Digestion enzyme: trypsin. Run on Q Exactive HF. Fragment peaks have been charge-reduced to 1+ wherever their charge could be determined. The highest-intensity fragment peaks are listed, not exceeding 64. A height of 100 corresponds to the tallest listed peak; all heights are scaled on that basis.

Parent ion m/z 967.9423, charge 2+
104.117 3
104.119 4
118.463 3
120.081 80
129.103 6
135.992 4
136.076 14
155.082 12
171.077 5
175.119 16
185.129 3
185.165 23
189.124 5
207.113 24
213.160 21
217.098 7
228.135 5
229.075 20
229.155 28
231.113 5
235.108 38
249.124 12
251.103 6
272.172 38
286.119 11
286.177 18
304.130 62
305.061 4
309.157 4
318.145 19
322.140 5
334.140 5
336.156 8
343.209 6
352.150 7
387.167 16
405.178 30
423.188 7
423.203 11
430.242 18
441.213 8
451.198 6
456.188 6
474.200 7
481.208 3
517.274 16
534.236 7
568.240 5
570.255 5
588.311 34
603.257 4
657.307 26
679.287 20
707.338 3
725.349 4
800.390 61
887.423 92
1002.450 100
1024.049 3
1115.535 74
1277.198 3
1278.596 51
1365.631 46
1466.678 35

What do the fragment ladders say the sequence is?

The precursor appears at m/z 967.9423 with charge 2+; its neutral mass is 1933.870 Da.

y series, reading in from the C-terminus, initial value water plus a proton (19.018):
y1 175.119: +156.101 = R
y2 272.172: +97.053 = P
y3 343.209: +71.037 = A
y4 430.242: +87.033 = S
y5 517.274: +87.032 = S
y6 588.311: +71.037 = A
y8 800.390: +212.079 = possibly D + P
y9 887.423: +87.033 = S
y10 1002.450: +115.027 = D
y11 1115.535: +113.085 = L/I
y12 1278.596: +163.061 = Y
y13 1365.631: +87.035 = S
y14 1466.678: +101.047 = T
End of the y ladder to MH+: 468.20 = a gap, left open

b ladder, read from the N-terminal end, beginning with a proton (1.007):
b2 235.108: +234.101 = possibly A + Y, or F + S, or H + P
b3 322.140: +87.032 = S
b5 570.255: +248.115 = possibly F + T

Given the precursor mass, the b ion at 322.140 and the y ion at 1466.678 break bonds that are 147.07 apart: F

Sequence with mass gaps: [gap 234.101]SFTSYLDS[gap 212.079]ASSAPR. Leu and Ile weigh the same, so both are written L.

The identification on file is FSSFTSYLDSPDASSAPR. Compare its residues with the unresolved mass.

FS weighs 234.100, for the gap of 234.101.
PD weighs 212.080, for the gap of 212.079.
Whole peptide: calculated 1933.869 Da, measured 1933.870.

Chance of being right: 0.99
Interpreted peaks:
* 1002.450 = y10
* 887.423 = y9
* 120.081 = imm. F
* 1115.535 = y11
* 304.130 = b3-18
* 800.390 = y8
* 1278.596 = y12
* 1365.631 = y13
* 235.108 = b2
* 272.172 = y2
* 1466.678 = y14
* 588.311 = y6
* 207.113 = a2
* 318.145 = int SFT-18
* 430.242 = y4
* 175.119 = y1
* 517.274 = y5
* 136.076 = imm. Y
* 249.124 = int FT
* 336.156 = int SFT
* 423.188 = int SSFT
* 217.098 = b2-18
* 352.150 = int TSY
* 451.198 = b4-18
* 343.209 = y3
* 251.103 = int SY
* 570.255 = b5
* 322.140 = b3
* 231.113 = int FT-18
* 334.140 = int TSY-18